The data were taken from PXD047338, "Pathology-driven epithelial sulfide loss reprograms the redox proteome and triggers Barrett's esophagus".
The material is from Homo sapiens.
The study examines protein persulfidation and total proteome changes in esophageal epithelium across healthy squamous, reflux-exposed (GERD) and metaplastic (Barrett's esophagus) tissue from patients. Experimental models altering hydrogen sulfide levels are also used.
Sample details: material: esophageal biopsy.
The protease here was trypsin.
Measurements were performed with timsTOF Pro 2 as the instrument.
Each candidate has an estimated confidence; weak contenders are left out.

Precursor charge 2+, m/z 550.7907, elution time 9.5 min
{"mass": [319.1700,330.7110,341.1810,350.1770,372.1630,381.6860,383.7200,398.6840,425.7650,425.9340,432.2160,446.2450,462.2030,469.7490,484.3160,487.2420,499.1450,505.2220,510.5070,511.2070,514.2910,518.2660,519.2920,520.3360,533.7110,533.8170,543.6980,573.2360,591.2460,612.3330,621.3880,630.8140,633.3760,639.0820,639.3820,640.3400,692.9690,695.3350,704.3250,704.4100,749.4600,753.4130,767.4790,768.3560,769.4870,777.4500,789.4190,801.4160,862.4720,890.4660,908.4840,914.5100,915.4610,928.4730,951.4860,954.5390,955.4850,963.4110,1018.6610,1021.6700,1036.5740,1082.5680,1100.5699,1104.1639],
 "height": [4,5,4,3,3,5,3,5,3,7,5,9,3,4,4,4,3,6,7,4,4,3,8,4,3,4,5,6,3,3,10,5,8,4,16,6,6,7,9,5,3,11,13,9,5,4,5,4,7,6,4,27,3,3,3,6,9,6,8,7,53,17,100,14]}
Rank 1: GEM(+15.99)KELLHK, probability 99%
Molecular formula: C47H81N13O15S
Calculated mass: 1099.5696 Da
Error: -2.5 ppm
Matched intensity: 17%
Cleavages seen: 5 of 8
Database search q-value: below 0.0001
Source protein: Protein S100-A2 (S100A2, P29034)
Protein's organism: Homo sapiens
Ions assigned:
639.3820: y5
767.4790: y6
914.5100: y7
462.2030: b4
591.2460: b5
704.3250: b6
749.4600: y6-H2O
573.2360: b5-H2O
753.4130: b7-CH4SO